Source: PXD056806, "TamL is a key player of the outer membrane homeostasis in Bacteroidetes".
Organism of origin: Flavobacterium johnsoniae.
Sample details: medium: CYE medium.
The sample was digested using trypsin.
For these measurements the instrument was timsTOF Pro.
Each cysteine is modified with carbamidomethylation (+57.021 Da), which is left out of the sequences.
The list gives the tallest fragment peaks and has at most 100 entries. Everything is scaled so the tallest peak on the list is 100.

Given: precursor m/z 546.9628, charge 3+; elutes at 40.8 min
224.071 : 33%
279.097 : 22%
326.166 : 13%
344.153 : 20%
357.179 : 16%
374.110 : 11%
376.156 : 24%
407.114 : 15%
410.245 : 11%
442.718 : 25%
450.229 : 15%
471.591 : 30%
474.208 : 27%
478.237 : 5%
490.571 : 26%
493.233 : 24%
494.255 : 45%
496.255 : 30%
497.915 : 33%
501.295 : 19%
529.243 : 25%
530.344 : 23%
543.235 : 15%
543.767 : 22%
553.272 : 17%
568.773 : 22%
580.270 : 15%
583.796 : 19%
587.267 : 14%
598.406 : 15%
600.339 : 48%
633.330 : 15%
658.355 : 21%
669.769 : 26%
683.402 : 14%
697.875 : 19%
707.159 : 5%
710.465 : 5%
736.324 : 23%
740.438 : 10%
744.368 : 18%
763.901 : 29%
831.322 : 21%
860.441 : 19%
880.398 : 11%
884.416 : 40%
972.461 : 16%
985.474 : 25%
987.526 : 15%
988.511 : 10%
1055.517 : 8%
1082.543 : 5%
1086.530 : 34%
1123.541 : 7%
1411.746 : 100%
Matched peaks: y5 (501.295) | y9 (987.526) | y9^2+ (494.255) | y11^2+ (600.339) | y13 (1411.746) | y13-NH3^2+ (697.875)
Likeliest peptide: INPDLVKDENGSPIK (fairly high)
Mods: none
Mass error: +2.5 ppm
Order not shown by the fragments: I1-N2, P3-D4, L5-V6, K7-N10, G11-K15